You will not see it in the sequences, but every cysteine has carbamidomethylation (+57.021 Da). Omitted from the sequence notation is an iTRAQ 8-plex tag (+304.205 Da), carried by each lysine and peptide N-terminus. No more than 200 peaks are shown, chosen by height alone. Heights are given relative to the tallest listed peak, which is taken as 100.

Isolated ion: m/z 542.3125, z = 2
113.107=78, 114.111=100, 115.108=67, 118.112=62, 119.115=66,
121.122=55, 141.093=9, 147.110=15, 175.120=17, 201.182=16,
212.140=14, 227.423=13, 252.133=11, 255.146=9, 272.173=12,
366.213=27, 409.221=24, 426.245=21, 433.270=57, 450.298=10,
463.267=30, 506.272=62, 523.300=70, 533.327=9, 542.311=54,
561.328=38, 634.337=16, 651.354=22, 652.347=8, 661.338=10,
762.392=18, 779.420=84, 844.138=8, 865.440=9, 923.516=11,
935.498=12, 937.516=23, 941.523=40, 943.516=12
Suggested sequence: QQPPGPR (98%)
PTMs: only the fixed ones; Elemental formula: C40[13C]7H78N15[15N]O13; Calculated monoisotopic mass: 1082.6139 Da; Precursor mass error: -3.2 ppm; Share of listed intensity explained: 70%; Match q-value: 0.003
Fragment matches: reporter ion = 113.107, reporter ion = 114.111, reporter ion = 115.108, reporter ion = 118.112, reporter ion = 119.115, reporter ion = 121.122, y1+ = 175.120, int(PPG) = 252.133, y2-NH3+ = 255.146, y2+ = 272.173, y4-NH3+ = 409.221, y4+ = 426.245, b1+ = 433.270, y5-NH3+ = 506.272, y5+ = 523.300, a2+ = 533.327, precursor++ = 542.311, b2+ = 561.328, y6-NH3+ = 634.337, y6+ = 651.354

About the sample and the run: Sample: Capra hircus. Experimental condition: strain: Anhui white goat; material: ovary; itraq mix: prepubertal and pubertal ovaries. The protease here was trypsin. Note that the instrument was Q Exactive HF.